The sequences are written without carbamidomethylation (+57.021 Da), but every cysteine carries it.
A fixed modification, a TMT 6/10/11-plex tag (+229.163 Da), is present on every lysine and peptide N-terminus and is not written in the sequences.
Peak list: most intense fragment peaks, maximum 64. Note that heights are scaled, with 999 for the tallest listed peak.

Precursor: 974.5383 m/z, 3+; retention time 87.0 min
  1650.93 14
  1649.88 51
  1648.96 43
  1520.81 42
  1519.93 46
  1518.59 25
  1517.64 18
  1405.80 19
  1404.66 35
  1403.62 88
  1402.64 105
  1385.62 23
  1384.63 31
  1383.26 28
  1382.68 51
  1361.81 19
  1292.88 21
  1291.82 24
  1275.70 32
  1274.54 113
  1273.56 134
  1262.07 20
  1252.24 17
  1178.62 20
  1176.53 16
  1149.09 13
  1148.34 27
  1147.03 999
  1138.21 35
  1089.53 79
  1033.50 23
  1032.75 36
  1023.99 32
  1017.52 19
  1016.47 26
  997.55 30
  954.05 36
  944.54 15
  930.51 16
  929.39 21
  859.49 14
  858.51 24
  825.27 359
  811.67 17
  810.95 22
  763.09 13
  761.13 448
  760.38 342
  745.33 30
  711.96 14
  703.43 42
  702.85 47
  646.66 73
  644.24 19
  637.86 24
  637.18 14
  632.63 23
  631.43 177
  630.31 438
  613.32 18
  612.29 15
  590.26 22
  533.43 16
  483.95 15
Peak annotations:
630.31,y6
745.33,y7 +D
858.51,y8 +L
929.39,y9 +A
1016.47,y10 +S
1176.53,y11 +C
1273.56,y12 +P
1402.64,y13 +E
1517.64,y14 +D
1178.62,b9
1291.82,b10 +L
702.85,b11++ +L
1519.93,b12 +D
760.38,b12++
1648.96,b13 +E
825.27,b13++
1032.75,b17++
1147.03,b19++ +LD
1384.63,y13-H2O
631.43,y6 isotope
859.49,y8 isotope
1017.52,y10 isotope
1274.54,y12 isotope
1292.88,b10 isotope
1403.62,y13 isotope
1520.81,b12 isotope
1649.88,b13 isotope
Leading candidate: GIAIRPEVLLLDEPCSALDPISTGR
P(correct): 99%
Calculated monoisotopic mass: 2920.5895 Da
Bonds covered: 11 of 24
Source protein: Phosphate import ATP-binding protein PstB (pstB, P0AAH2)
Precursor neutral mass: 2920.593 Da

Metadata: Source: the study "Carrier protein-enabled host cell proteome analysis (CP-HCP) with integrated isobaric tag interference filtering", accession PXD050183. Material from Escherichia coli was analysed. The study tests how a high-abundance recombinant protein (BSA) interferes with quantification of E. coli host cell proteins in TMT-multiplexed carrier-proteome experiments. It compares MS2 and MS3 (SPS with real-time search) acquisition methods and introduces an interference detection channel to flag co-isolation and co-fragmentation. DH5-alpha E. coli grown in LB, lysed, trypsin-digested, TMT-labelled and multiplexed with varying carrier proteome and BSA; analysed on Orbitrap Fusion by data-dependent MS2 or SPS-MS3 with real-time search. Recorded for this sample: strain: DH5-alpha; material: cell lysate digest; medium: LB broth. Peptides were generated by digestion with trypsin. Recorded with CID fragmentation (instrument: Orbitrap Fusion). Fragment masses are of low resolution, good to about 0.5 m/z.